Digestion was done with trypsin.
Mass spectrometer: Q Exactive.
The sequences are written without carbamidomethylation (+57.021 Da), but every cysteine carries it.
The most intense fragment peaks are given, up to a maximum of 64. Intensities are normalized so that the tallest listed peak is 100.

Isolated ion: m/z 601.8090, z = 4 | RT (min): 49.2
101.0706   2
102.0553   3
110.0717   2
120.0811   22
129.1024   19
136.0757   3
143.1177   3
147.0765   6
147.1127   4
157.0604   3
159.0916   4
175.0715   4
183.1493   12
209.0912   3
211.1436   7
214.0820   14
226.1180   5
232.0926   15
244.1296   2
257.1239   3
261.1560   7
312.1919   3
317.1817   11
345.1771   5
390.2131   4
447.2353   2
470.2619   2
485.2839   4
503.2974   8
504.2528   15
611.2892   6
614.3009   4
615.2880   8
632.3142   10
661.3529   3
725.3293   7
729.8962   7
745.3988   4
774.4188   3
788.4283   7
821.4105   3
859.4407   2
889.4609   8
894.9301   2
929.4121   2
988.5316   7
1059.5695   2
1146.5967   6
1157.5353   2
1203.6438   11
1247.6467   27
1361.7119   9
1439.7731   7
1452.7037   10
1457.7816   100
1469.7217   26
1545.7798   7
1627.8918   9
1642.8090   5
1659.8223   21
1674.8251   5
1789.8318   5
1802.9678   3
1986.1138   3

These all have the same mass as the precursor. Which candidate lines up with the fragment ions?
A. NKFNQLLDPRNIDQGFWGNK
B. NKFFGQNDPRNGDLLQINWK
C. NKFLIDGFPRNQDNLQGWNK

(C)
Count of matched b and y ions: 7 for A, 3 for B and 14 for C.

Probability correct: 99%
What each peak is: imm. Q at 101.0706; imm. F at 120.0811; y1-H2O at 129.1024; y1 at 147.1127; imm. W at 159.0916; b2-NH3 at 226.1180; y2-NH3 at 244.1296; y2 at 261.1560; b3 at 390.2131; y3 at 447.2353; b4-H2O at 485.2839; b4 at 503.2974; y4 at 504.2528; int(PRNQD) at 611.2892; y5-NH3 at 615.2880; y5 at 632.3142; int(PRNQDN) at 725.3293; y6 at 745.3988; b7 at 788.4283; b14-H2O^2 at 821.4105; y7 at 859.4407; y15^2 at 894.9301; y12-NH3 at 1452.7037; y12 at 1469.7217; b13 at 1545.7798; b14-NH3 at 1642.8090; b14 at 1659.8223